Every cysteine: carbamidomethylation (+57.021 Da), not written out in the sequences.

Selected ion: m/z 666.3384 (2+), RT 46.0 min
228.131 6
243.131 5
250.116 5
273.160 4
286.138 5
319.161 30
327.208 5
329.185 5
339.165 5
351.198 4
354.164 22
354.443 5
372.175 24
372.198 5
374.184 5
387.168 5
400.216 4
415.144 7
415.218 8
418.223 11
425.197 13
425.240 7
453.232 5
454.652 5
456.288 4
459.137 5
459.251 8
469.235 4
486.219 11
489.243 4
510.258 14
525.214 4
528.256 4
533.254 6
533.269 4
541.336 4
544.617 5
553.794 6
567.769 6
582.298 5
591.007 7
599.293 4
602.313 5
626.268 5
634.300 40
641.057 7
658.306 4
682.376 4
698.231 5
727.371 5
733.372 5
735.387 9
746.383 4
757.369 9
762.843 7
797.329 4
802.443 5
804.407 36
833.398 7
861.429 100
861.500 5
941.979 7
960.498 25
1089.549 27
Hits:
1) ELEVGAVTDVN[Deamidated]GK (very likely)
PTMs: deamidation on N11
Elemental formula: C56H94N14O23
Bonds covered: 9 of 12
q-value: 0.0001
Protein's organism: Flavobacterium johnsoniae
Precursor neutral mass: 1330.662 Da
Order not fixed by the main ion series: E1-L2, N11-K13
Interpreted peaks:
m/z 243.131: b2
m/z 286.138: internal-EVG
m/z 319.161: y3
m/z 354.164: b3-H2O
m/z 372.175: b3
m/z 400.216: y4-H2O
m/z 415.218: internal-VTDV
m/z 418.223: y4
m/z 453.232: b4-H2O
m/z 510.258: b5-H2O
m/z 528.256: b5
m/z 533.254: y5
m/z 599.293: b6
m/z 634.300: y6
m/z 733.372: y7
m/z 804.407: y8
m/z 861.429: y9
m/z 960.498: y10
m/z 1089.549: y11

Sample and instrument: Source organism: Flavobacterium johnsoniae. Sample details: medium: CYE medium. The proteins were cleaved with trypsin. The instrument in this experiment was timsTOF Pro.